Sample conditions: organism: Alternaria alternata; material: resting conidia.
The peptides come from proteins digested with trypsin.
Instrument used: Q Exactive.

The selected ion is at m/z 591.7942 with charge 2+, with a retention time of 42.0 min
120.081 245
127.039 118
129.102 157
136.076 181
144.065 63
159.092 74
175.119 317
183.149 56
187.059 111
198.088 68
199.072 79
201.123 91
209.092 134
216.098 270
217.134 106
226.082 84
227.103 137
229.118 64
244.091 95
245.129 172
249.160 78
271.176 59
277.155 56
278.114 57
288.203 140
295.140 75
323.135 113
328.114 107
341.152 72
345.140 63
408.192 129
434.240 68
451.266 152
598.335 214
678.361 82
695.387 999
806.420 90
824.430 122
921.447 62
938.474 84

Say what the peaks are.
175.119 y1, 288.203 y2, 451.266 y3, 598.335 y4, 695.387 y5, 824.430 y6, 938.474 y7, 144.065 b1, 271.176 y2-NH3, 434.240 y3-NH3, 678.361 y5-NH3, 806.420 y6-H2O, 921.447 y7-NH3, 227.103 b2-H2O, 198.088 int TN-H2O, 216.098 int TN, 217.134 int PF-CO, 226.082 int NE-H2O, 244.091 int NE, 245.129 int PF, 249.160 int YL-CO, 277.155 int YL, 345.140 int TNE, 408.192 int PFY, 120.081 F immonium, 136.076 Y immonium

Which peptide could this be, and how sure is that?
[Acetyl]-TTNEPFYLR - confident

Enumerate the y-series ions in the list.
y1, y2, y3, y4, y5, y6 and y7.

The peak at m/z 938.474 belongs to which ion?
m/z 938.474: y7, the last 7 residues (NEPFYLR), charge 1+.

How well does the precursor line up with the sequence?
We calculate m/z 591.7931, so the error is +1.8 ppm.

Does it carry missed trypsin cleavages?
There are none.